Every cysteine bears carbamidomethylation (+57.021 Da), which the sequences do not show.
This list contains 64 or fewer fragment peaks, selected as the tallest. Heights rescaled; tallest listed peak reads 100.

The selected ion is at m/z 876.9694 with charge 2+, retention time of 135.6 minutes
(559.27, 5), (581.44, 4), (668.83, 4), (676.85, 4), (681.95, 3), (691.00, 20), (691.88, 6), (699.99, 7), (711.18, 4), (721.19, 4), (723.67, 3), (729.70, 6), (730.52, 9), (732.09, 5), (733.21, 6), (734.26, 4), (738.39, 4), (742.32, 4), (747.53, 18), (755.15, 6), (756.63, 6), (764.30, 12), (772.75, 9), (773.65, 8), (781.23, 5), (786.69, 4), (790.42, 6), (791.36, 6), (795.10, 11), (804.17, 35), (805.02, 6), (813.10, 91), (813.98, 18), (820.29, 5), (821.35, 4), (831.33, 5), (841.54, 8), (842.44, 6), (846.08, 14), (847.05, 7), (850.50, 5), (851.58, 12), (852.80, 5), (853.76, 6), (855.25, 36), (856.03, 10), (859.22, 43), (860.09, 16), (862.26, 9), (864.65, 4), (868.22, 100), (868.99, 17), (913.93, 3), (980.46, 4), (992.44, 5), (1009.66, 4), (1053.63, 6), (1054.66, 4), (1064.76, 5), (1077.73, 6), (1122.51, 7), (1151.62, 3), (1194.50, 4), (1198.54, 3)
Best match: unidentified
Observed mass: 1751.924 Da

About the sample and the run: The sample was sourced from Rattus norvegicus. Proteins were cut into peptides with trypsin. For these measurements the instrument was LTQ Orbitrap Elite and fragmentation was done by CID. Fragments were measured at unit resolution, so match them within 0.5 m/z.